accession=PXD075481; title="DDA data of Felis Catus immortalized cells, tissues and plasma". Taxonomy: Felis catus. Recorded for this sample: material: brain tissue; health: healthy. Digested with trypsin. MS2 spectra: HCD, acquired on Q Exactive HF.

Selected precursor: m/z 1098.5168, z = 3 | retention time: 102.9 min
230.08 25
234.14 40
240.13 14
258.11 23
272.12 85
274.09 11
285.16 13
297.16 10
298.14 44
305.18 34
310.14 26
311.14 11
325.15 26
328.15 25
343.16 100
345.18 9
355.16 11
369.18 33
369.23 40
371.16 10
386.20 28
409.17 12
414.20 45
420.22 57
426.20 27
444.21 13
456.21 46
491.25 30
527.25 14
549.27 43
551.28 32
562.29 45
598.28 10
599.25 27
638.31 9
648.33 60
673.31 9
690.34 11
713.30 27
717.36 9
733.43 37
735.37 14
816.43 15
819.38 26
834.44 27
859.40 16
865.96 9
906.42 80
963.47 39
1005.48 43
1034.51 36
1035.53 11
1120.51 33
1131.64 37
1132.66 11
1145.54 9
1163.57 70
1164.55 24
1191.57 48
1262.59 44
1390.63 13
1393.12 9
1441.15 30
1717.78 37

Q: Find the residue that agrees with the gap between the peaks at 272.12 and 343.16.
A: The residue mass of alanine (A) is 71.04, which matches the gap of 71.04.

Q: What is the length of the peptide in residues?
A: It has 33 residues.

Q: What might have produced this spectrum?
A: AAEAAPPPQEVSVEAEPTEQAADVSEQAADASK
Confidence: confident
Other candidates: -

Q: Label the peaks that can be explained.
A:
234.14  y2
305.18  y3
420.22  y4
491.25  y5
562.29  y6
690.34  y7
819.38  y8
906.42  y9
1005.48  y10
1120.51  y11
1262.59  y13
1390.63  y14
1717.78  y17
859.40  y17^2
272.12  b3
343.16  b4
414.20  b5
673.31  y7-NH3
325.15  b4-H2O
386.20  a5
240.13  int. AAP
258.11  int. QE
298.14  int. AEP
310.14  int. EPT-H2O
328.15  int. EPT
355.16  int. PQE
369.18  int. EAAP
444.21  int. QEVS
456.21  int. PTEQ
527.25  int. PTEQA
549.27  int. PPPQE
551.28  int. PPQEV
598.28  int. PTEQAA
638.31  int. PPQEVS
648.33  int. PPPQEV